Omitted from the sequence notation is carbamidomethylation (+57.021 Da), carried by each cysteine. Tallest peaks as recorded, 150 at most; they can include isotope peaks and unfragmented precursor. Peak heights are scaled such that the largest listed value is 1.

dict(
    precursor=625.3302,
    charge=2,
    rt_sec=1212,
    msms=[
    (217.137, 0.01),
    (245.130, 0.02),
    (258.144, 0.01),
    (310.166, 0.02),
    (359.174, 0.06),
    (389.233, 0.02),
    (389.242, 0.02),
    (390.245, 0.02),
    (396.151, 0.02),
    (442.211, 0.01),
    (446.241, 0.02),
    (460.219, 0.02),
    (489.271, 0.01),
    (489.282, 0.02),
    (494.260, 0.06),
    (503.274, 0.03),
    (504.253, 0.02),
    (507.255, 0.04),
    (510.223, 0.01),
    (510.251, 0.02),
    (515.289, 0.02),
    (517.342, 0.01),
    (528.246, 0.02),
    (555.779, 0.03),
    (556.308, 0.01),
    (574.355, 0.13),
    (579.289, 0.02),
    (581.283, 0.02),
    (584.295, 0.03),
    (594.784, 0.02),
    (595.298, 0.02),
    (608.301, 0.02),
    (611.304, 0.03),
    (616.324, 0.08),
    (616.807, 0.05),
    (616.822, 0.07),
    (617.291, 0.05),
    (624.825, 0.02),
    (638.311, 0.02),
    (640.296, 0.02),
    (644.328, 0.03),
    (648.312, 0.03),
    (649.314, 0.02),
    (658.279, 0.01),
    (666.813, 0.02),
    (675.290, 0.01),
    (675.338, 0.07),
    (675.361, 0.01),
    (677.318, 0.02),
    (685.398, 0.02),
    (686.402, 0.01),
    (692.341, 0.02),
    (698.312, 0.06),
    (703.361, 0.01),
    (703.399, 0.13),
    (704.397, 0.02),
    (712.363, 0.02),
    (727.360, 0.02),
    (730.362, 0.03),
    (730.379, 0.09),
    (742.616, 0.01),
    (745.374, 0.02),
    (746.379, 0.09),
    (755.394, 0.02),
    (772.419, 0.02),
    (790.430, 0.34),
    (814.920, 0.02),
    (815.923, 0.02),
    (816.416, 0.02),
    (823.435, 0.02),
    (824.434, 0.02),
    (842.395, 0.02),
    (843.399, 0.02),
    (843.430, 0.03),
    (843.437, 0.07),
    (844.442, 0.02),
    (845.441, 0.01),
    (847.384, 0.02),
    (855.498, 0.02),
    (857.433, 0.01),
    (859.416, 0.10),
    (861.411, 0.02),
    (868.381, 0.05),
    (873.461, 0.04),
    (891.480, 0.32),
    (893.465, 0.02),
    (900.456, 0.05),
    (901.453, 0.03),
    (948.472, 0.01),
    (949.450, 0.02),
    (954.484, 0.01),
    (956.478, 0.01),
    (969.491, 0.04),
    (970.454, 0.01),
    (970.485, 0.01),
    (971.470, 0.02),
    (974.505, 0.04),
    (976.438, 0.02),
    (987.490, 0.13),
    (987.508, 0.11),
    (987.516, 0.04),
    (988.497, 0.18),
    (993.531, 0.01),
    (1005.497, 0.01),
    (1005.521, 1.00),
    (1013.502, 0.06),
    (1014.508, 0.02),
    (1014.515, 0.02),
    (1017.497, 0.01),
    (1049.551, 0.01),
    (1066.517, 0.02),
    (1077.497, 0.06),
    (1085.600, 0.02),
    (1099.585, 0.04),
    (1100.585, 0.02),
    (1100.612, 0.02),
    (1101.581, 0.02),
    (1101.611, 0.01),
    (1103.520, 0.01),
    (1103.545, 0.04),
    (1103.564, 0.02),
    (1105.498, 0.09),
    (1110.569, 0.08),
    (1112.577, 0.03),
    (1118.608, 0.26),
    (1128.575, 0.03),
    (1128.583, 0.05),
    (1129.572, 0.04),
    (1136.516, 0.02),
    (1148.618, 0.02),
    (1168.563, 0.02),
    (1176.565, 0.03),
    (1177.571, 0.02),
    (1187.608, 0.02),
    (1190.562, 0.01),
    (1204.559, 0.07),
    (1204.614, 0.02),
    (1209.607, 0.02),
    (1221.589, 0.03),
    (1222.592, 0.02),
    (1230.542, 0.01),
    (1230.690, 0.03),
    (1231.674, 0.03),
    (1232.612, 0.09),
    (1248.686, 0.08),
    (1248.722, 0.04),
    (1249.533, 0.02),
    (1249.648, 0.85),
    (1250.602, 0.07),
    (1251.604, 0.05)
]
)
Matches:
* MINTSEGKIEK (prob. 99%)
Elemental formula: C52H92N14O19S | Cleavages seen: 10 of 10 | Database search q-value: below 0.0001 | Order taken from the database: none
Fragment assignments: 217.137 [a(2)], 245.130 [b(2)], 258.144 [y(2)-H2O], 359.174 [b(3)], 389.242 [y(3)], 442.211 [b(4)-H2O], 446.241 [y(8)^2], 460.219 [b(4)], 494.260 [y(9)-H2O^2], 503.274 [y(9)^2], 517.342 [y(4)], 574.355 [y(5)], 616.324 [precursor-H2O^2], 616.807 [precursor-NH3^2], 616.822 [precursor-H2O^2+i], 658.279 [b(6)-H2O], 685.398 [y(6)-H2O], 686.402 [y(6)-H2O+i], 703.399 [y(6)], 704.397 [y(6)+i], 772.419 [y(7)-H2O], 790.430 [y(7)], 861.411 [b(8)], 873.461 [y(8)-H2O], 891.480 [y(8)], 956.478 [b(9)-H2O], 974.505 [b(9)], 987.508 [y(9)-H2O], 988.497 [y(9)-NH3], 1005.521 [y(9)], 1100.612 [y(10)-H2O], 1101.611 [y(10)-H2O+i], 1103.545 [b(10)], 1118.608 [y(10)], 1249.648 [precursor]

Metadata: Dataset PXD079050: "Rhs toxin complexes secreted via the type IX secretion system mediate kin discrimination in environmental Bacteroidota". The sample was obtained from Chryseobacterium nematophagum. Conditions of this sample: material: culture supernatant (secreted proteins); time: overnight culture; extract: TCA precipitation. Cleaved with trypsin. Spectra were acquired on timsTOF HT.